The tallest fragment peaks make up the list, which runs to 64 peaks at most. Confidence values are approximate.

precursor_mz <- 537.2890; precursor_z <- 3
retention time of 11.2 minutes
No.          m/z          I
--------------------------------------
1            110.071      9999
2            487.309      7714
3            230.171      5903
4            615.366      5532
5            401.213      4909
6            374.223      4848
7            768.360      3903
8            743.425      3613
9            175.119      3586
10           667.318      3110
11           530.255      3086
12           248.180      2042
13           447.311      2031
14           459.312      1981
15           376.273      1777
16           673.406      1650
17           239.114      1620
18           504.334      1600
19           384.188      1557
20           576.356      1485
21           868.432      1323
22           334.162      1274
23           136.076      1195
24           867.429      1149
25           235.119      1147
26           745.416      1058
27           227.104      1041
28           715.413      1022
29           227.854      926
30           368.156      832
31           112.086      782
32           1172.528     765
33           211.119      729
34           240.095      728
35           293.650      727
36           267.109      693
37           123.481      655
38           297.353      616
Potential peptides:
1) [TMT6plex]-GSIQQVTHEPER (0.99)
Modified residues: a TMT 6/10/11-plex tag on the N-terminus
Precursor mass error: +1.8 ppm
Matched intensity: 77%
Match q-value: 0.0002
From protein: Meteorin-like protein (METRNL, Q641Q3)
Neutral mass: 1608.845 Da
Annotation: 110.071 H immonium; 112.086 R-NH3 immonium; 175.119 y(1)+; 211.119 int TH-CO; 227.104 int EP; 230.171 tag ion; 239.114 int TH; 267.109 int HE; 334.162 y(5)++; 368.156 int THE; 374.223 b(2)+; 384.188 y(3)-NH3+; 401.213 y(3)+; 459.312 a(3)+; 487.309 b(3)+; 530.255 y(4)+; 615.366 b(4)+; 667.318 y(5)+; 743.425 b(5)+; 768.360 y(6)+; 867.429 y(7)+

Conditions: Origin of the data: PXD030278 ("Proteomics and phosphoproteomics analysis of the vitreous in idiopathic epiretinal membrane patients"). Species sampled: Homo sapiens. Experimental condition: material: vitreous humor. The proteins had been digested by trypsin. The mass spectrometer used was Orbitrap Exploris 480, with HCD as the fragmentation method.